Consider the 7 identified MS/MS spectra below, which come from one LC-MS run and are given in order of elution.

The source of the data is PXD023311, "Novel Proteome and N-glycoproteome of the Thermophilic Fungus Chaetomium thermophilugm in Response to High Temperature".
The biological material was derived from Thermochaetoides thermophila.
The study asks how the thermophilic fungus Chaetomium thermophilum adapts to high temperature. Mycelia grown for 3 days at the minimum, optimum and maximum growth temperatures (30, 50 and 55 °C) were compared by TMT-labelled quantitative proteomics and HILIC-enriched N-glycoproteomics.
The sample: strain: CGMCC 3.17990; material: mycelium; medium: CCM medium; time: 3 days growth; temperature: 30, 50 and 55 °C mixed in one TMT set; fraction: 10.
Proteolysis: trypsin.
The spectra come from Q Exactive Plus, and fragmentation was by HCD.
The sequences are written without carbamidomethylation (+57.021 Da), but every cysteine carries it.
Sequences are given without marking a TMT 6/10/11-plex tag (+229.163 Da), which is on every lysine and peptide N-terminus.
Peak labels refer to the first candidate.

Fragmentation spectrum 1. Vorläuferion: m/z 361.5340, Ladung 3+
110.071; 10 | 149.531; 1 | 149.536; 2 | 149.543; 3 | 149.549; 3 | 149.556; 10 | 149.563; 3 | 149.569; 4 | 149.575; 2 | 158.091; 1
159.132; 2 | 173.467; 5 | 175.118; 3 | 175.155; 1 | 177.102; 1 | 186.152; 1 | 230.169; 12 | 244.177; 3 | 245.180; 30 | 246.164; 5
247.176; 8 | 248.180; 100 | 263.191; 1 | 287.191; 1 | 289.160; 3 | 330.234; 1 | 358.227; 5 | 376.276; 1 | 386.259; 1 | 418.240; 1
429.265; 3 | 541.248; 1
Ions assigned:
110.071  Imm-H
158.091  y1-NH3
175.118  y1
230.169  intact tag
289.160  y2
330.234  a1
358.227  b1
429.265  b2
541.248  y4
Proposed sequence: QAIHDNR
Certainty: highly likely
Intensity explained: 17%

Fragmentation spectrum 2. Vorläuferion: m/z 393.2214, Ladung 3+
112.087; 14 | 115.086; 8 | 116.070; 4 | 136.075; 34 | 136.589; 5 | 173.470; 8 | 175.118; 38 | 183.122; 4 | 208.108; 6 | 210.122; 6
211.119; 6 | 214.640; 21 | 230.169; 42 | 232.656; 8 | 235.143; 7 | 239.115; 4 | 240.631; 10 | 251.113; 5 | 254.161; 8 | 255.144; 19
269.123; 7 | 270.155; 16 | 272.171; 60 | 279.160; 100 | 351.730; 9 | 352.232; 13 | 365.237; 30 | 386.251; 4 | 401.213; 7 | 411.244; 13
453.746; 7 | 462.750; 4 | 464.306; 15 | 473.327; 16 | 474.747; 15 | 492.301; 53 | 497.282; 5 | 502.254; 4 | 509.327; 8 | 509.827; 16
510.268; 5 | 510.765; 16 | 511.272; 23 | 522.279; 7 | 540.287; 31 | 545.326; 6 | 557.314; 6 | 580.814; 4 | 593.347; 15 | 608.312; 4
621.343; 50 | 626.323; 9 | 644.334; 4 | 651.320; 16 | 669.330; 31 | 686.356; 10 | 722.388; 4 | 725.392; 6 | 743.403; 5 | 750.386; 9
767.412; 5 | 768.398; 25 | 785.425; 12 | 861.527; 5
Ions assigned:
112.087  Imm-R-NH3
136.075  Imm-Y
136.589  y2++
175.118  y1
214.640  y3++
230.169  intact tag
254.161  y2-H2O
255.144  y2-NH3
270.155  y4-H2O++
272.171  y2
279.160  y4++
365.237  a1
411.244  y3-NH3
453.746  b5++
464.306  a2
492.301  b2
540.287  y4-NH3
557.314  y4
593.347  a3
621.343  b3
669.330  y5-NH3
686.356  y5
722.388  a4
750.386  b4
767.412  y6-H2O
768.398  y6-NH3
785.425  y6
Proposed sequence: YVEERPR
Certainty: almost certain
Intensity explained: 70%

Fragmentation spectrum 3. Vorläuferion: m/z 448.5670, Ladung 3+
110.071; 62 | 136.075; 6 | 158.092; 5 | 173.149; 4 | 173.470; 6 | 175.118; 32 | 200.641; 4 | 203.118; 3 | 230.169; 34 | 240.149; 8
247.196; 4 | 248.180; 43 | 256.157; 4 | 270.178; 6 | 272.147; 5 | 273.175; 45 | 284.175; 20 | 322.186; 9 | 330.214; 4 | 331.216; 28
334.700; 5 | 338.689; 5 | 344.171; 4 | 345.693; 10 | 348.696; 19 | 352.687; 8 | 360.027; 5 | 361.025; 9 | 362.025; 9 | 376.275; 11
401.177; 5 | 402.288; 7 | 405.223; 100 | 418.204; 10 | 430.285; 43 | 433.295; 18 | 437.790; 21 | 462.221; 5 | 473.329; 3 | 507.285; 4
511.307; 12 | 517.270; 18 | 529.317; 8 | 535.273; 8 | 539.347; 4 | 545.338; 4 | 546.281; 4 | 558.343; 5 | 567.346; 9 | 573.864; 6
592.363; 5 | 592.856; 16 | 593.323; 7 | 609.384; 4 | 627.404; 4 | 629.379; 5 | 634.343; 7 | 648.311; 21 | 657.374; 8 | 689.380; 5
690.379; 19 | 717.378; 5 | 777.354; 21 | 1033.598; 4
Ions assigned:
110.071  Imm-H
158.092  y1-NH3
175.118  y1
230.169  intact tag
284.175  b3++
331.216  b1
348.696  b4++
401.177  y3-NH3
402.288  a2
418.204  y3
430.285  b2
517.270  y4
539.347  a3
567.346  b3
648.311  y5
777.354  y6
Proposed sequence: TVHEMVQDR
Certainty: almost certain
Intensity explained: 40%

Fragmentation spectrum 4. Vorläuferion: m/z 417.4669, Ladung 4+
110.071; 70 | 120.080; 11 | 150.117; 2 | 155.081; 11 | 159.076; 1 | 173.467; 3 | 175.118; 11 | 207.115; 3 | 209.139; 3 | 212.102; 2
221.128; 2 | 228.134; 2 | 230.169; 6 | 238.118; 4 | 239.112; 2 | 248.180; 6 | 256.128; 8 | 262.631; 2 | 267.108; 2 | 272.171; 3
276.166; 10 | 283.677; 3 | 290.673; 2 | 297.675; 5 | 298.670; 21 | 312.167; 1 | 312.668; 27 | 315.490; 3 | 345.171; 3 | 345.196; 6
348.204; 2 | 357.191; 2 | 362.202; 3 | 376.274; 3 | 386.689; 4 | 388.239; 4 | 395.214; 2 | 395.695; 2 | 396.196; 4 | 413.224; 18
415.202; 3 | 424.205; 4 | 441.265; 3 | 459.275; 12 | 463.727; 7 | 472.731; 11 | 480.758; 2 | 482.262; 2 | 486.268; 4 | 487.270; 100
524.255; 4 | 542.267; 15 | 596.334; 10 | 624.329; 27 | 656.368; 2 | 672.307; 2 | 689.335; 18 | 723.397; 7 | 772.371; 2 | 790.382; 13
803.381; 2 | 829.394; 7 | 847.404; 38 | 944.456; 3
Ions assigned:
110.071  Imm-H
120.080  Imm-F
155.081  internal PG
159.076  internal GT
175.118  y1
207.115  y3++
230.169  intact tag
238.118  internal PGT-H2O
239.112  internal HT
256.128  internal PGT
262.631  y4-H2O++
267.108  internal EH
276.166  y2
312.668  b4++
315.490  y8+++
345.171  y5++
345.196  b1
362.202  b5++
386.689  y6-H2O++
388.239  a2
395.214  y3-H2O
395.695  y6++
396.196  y3-NH3
413.224  y3
415.202  y7-H2O++
424.205  y7++
459.275  a3
463.727  y8-H2O++
472.731  y8++
480.758  b8-H2O++
487.270  b3
524.255  y4-H2O
542.267  y4
596.334  a4
624.329  b4
672.307  y5-NH3
689.335  y5
723.397  b5
772.371  y6-H2O
790.382  y6
829.394  y7-H2O
847.404  y7
944.456  y8
Proposed sequence: DAAHVPGTFEHTR
Certainty: almost certain
Intensity explained: 87%

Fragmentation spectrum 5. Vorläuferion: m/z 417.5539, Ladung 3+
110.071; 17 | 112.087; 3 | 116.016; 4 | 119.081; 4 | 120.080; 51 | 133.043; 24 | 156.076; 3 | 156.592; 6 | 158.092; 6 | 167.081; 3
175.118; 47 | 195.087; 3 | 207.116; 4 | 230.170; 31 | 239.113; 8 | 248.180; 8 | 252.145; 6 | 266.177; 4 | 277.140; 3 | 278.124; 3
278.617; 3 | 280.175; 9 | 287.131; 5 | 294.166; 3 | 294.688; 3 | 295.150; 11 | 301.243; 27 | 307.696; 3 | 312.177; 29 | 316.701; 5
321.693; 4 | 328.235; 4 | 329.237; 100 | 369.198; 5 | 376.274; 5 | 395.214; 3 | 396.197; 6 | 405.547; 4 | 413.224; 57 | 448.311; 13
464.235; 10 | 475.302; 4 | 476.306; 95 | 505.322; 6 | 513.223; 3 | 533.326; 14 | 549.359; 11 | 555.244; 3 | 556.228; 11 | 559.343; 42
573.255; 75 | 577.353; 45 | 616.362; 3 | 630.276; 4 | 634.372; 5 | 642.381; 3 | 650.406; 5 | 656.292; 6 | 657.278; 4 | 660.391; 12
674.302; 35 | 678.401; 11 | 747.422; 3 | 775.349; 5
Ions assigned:
110.071  Imm-H
112.087  Imm-R-NH3
120.080  Imm-F
133.043  Imm-C(cam)
156.592  y2++
158.092  y1-NH3
175.118  y1
207.116  y3++
230.170  intact tag
239.113  internal TH
278.124  y4-H2O++
278.617  y4-NH3++
287.131  y4++
294.166  y2-H2O
295.150  y2-NH3
301.243  a1
312.177  y2
329.237  b1
395.214  y3-H2O
396.197  y3-NH3
413.224  y3
448.311  a2
476.306  b2
549.359  a3
555.244  y4-H2O
556.228  y4-NH3
559.343  b3-H2O
573.255  y4
577.353  b3
650.406  a4
656.292  y5-H2O
657.278  y5-NH3
660.391  b4-H2O
674.302  y5
678.401  b4
775.349  y6
Proposed sequence: VFTTCTHR
Certainty: almost certain
Intensity explained: 86%

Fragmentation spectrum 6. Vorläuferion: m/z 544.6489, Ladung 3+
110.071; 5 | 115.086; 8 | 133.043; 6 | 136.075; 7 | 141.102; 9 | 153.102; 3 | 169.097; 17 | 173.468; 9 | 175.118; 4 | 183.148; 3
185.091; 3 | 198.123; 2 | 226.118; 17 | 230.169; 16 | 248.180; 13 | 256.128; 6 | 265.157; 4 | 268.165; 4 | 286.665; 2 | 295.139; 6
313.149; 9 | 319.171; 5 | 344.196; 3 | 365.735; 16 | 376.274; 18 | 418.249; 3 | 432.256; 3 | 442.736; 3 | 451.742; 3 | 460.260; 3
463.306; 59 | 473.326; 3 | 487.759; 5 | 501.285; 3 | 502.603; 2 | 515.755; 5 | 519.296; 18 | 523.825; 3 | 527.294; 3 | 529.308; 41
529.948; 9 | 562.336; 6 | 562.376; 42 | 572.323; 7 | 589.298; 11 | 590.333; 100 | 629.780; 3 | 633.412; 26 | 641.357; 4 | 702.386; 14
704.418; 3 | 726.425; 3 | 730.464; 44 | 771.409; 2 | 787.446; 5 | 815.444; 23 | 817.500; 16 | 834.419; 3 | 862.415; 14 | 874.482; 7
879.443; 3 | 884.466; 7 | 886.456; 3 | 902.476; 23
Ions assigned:
141.102  internal AP-CO
169.097  internal AP
185.091  internal SP
198.123  internal PQ-CO
226.118  internal PQ
230.169  intact tag
256.128  internal SPA
268.165  internal PAV
295.139  internal PQS-H2O
313.149  internal PQS
365.735  y5++
376.274  y1
418.249  b2
463.306  y2
501.285  b3-H2O
519.296  b3
562.336  a4
562.376  y3
572.323  b4-H2O
590.333  b4
633.412  y4
730.464  y5
787.446  a6
815.444  b6
817.500  y6
874.482  a7
884.466  b7-H2O
902.476  b7
Proposed sequence: STTAPQSPAVSK
Certainty: almost certain
Intensity explained: 70%

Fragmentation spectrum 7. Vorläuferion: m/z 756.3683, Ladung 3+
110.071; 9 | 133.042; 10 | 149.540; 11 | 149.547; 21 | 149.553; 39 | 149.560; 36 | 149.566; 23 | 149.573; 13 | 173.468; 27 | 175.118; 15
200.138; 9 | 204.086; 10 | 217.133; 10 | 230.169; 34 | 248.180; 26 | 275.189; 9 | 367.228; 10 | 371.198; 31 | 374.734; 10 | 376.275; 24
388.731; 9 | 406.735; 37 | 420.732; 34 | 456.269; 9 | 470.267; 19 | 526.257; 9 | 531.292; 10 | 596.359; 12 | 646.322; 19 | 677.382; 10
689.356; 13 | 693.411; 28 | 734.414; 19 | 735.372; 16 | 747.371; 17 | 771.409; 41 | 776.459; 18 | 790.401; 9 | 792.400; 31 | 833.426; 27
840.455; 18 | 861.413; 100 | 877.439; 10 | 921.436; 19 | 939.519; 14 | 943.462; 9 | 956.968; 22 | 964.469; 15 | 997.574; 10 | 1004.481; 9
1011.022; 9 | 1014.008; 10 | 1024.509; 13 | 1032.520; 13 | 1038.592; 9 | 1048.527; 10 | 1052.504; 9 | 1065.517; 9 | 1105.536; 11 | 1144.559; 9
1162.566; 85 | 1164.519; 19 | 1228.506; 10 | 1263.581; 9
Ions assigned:
175.118  y1
230.169  intact tag
531.292  b3
646.322  b4
689.356  y7
747.371  b5
790.401  y8
861.413  b6
877.439  y9
964.469  y10
1065.517  y11
1105.536  b8
1144.559  y12-H2O
1162.566  y12
Proposed sequence: ETADTNPFPTSSTASPTASR
Certainty: almost certain
Intensity explained: 29%